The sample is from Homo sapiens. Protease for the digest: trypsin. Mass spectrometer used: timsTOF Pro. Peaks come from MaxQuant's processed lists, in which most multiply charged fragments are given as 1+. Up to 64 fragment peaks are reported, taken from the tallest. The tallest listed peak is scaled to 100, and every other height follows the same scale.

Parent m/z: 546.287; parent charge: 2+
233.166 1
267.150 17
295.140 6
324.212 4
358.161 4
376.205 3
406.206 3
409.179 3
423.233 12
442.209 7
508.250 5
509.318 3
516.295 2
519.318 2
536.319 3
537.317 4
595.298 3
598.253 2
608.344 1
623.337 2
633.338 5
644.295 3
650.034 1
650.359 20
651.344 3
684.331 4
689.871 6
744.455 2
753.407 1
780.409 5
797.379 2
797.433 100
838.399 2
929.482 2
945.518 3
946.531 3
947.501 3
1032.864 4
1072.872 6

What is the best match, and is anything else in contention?
FFFNIFTR
Assignment confidence: 99%

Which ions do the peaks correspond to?
| m/z | ion |
|---|---|
| 423.233 | y(3) +FTR |
| 536.319 | y(4) +I |
| 650.359 | y(5) +N |
| 797.433 | y(6) +F |
| 295.140 | b(2) +FF |
| 442.209 | b(3) +F |
| 406.206 | y(3)-NH3 |
| 633.338 | y(5)-NH3 |
| 780.409 | y(6)-NH3 |
| 267.150 | a(2) |